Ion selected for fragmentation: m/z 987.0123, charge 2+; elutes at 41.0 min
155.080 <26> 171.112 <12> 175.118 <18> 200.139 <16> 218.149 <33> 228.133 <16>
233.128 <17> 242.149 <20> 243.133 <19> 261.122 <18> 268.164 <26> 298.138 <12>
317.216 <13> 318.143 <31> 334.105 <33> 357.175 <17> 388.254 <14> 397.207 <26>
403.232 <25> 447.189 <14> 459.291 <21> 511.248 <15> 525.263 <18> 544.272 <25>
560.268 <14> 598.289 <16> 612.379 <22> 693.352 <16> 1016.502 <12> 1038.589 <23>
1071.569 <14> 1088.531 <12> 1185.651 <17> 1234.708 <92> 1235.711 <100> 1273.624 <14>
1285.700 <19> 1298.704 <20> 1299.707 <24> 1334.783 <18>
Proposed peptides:
* YPGIEQTLNAANLEAAVAK, probability 99%
Elemental formula: C87H141N23O29
Precursor mass error: -8.4 ppm
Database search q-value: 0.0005
Protein: RagB/SusD domain protein (Fjoh_0404, A5FMX2)
Species: Flavobacterium johnsoniae
Termini: one end was not made by the enzyme
Stretches of unproven order: Y1-P2, I4-E5, T7-L8, A10-E14, A18-K19
Peak assignments: {"y2-H2O": 200.139, "y2": 218.149, "a2": 233.128, "int AAV": 242.149, "b2": 261.122, "int PGI": 268.164, "y3": 317.216, "b3": 318.143, "int NLE": 357.175, "y4": 388.254, "int PGIE": 397.207, "y5": 459.291, "int PGIEQ": 525.263, "b5": 560.268, "b9": 1016.502, "y11": 1071.569, "y13": 1285.700}

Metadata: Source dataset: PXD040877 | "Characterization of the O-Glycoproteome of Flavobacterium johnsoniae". The sample originates from Flavobacterium johnsoniae UW101. Digestion enzyme: trypsin. For these measurements the instrument was Orbitrap Fusion Lumos.